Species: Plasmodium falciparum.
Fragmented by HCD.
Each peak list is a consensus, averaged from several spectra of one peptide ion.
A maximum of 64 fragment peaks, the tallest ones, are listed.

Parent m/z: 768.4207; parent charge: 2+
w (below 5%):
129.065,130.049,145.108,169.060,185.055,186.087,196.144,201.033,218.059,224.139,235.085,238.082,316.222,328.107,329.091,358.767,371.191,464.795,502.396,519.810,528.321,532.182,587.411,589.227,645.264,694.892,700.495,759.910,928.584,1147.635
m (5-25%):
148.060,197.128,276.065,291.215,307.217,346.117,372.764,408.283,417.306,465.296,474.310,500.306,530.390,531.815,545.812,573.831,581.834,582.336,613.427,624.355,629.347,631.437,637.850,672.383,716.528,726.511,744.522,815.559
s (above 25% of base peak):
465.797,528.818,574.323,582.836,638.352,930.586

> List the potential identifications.
[+144.1021]-K[+144.1021]ITIADC[+57.0215]GQLE [very high, 99%]

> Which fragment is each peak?
130.049 is y1-H2O | 145.108 is whole tag | 148.060 is y1 | 186.087 is int GQ | 218.059 is int C[+57.0215]G | 276.065 is int DC[+57.0215] | 346.117 is int C[+57.0215]GQ | 371.191 is y3-H2O | 408.283 is b5^2 | 417.306 is b1 | 465.797 is b6^2 | 502.396 is a2 | 530.390 is b2 | 545.812 is b7^2 | 574.323 is b8^2 | 589.227 is y5-NH3 | 613.427 is b3-H2O | 629.347 is b9-H2O^2 | 631.437 is b3 | 638.352 is b9^2 | 694.892 is b10^2 | 716.528 is a4 | 726.511 is b4-H2O | 744.522 is b4 | 759.910 is precursor-NH3^2 | 815.559 is b5 | 930.586 is b6 | 1147.635 is b8

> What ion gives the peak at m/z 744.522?
mz=744.522; ion=b4; description=the first 4 residues (KITI), charge 1+

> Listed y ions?
y1.